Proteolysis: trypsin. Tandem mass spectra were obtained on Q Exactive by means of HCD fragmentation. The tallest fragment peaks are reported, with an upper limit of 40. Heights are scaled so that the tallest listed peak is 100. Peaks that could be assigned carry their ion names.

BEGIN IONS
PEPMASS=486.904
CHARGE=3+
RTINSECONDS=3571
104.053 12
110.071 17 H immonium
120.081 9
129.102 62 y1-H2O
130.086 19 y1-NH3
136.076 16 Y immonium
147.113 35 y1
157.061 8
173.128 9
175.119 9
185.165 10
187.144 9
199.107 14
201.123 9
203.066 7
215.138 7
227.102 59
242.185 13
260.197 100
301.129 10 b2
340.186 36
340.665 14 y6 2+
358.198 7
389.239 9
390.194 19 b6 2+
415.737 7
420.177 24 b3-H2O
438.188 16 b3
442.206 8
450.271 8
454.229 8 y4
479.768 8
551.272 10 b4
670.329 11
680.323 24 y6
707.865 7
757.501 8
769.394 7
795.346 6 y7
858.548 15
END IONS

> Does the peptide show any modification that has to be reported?
No, there is none to report.

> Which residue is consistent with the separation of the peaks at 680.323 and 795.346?
A gap of 115.023 fits aspartate (D), residue mass 115.027.

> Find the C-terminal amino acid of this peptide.
That is lysine (K).

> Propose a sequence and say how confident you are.
1. HYHLLDPESYGK (secure)